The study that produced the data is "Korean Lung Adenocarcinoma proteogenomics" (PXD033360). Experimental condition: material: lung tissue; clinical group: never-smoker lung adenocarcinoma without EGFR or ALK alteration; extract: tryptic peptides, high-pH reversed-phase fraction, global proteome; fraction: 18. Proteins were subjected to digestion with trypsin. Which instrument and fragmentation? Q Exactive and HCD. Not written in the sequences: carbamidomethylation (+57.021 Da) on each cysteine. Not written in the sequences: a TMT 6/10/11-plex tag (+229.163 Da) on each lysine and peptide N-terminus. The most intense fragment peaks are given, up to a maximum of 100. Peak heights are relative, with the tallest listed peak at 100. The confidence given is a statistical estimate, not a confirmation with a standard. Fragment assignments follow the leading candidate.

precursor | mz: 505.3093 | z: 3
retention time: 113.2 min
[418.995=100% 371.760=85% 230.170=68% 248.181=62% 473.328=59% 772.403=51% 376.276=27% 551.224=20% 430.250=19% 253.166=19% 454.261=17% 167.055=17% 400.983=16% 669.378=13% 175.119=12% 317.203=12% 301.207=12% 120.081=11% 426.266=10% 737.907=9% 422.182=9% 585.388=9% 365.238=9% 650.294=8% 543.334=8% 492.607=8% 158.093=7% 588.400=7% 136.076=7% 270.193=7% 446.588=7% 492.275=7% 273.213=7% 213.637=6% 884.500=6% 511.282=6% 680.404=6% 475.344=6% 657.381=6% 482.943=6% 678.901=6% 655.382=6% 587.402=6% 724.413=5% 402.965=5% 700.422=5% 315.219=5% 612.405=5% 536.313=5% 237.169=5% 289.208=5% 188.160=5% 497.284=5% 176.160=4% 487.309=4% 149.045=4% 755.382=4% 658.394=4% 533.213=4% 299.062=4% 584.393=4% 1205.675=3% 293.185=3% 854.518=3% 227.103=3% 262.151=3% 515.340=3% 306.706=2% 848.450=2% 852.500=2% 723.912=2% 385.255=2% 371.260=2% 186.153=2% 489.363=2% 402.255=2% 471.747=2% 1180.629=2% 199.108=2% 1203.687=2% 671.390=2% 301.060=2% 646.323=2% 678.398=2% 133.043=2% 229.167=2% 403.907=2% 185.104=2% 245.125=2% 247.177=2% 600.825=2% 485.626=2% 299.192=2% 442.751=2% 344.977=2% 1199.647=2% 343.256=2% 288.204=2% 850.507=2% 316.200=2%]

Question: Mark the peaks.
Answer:
m/z 376.276: y1
m/z 473.328: y2
m/z 237.169: y2++
m/z 315.219: y3++
m/z 371.760: y4++
m/z 301.207: b1
m/z 430.250: b2
m/z 543.334: b3
m/z 657.381: b4
m/z 772.403: b5
m/z 612.405: y3-NH3
m/z 306.706: y3-NH3++
m/z 755.382: b5-NH3
m/z 273.213: a1
m/z 402.255: a2
m/z 515.340: a3
m/z 230.170: intact tag

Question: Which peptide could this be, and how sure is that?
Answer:
1. AELNDIRPK - 99%